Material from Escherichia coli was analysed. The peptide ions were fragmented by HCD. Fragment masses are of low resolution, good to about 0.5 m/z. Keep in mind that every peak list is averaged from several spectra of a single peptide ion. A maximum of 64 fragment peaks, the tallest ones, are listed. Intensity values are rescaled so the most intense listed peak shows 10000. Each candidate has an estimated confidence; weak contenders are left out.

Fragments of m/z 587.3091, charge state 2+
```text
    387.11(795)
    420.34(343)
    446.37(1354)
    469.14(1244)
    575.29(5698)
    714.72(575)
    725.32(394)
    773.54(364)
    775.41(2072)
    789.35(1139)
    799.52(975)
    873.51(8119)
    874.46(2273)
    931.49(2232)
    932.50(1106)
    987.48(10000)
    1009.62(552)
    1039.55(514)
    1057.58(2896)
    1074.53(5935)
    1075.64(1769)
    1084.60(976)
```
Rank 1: VSNGQLEDALK - 99%
Chemical formula: C49H84N14O19
Theoretical neutral mass: 1172.6037 Da
Matched intensity: 78%
Protein match: Miniconductance mechanosensitive channel MscM (mscM, P39285)
Location: 409-419
Order not shown by the fragments: G4-L6, D8-K11
Ion assignments: 446.37 y4; 469.14 b5-NH3; 575.29 y5; 873.51 y8; 874.46 y8 iso1; 987.48 y9; 1009.62 b10-H2O; 1057.58 y10-NH3; 1074.53 y10; 1075.64 y10 iso1